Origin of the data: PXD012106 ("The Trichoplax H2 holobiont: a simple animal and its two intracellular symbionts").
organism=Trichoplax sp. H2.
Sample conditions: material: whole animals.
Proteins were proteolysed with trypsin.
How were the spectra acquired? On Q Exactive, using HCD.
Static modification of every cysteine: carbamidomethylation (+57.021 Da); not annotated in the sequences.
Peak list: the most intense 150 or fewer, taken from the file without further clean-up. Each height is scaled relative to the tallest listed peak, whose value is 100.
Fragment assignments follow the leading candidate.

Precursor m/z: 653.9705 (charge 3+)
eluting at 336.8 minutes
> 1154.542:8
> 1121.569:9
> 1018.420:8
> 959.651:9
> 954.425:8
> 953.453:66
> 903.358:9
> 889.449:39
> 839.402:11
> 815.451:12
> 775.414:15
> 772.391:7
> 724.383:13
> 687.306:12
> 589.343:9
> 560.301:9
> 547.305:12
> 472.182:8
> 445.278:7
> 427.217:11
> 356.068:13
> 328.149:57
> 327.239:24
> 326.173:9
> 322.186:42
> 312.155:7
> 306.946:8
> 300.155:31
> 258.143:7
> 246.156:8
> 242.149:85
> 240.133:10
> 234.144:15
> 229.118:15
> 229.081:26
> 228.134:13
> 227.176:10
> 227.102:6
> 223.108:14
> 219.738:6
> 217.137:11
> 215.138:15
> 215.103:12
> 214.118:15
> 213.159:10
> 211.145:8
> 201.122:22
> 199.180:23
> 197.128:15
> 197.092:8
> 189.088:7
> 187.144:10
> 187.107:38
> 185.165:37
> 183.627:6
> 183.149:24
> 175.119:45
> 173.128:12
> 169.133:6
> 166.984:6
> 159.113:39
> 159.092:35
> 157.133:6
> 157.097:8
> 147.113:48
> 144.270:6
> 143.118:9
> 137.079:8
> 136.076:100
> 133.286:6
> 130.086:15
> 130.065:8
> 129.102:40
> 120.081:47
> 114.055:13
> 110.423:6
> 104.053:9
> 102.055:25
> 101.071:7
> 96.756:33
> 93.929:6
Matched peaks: E immonium at 102.055, b1 at 114.055, y1-H2O at 129.102, y1-NH3 at 130.086, Y immonium at 136.076, Y immonium+i at 137.079, y1 at 147.113, y4-NH3^2 at 201.122, b2 at 229.081, y2 at 234.144, a3 at 300.155, y6-NH3^2 at 322.186, b3 at 328.149, b4 at 427.217, y5 at 547.305, y7 at 775.414, y10 at 1154.542
Candidate peptides: {"[+42.0106]-ADVVESYSYEDIEAISK": 0.90}
Mass error: -5.1 ppm; Intensity explained: 33%; From protein: Purine nucleoside phosphorylase (TRIADDRAFT_55525, B3RV48); Observed mass: 1958.890 Da; Residues the ladder does not order: E5-Y7, S8-E10, D11-I12, E13-I15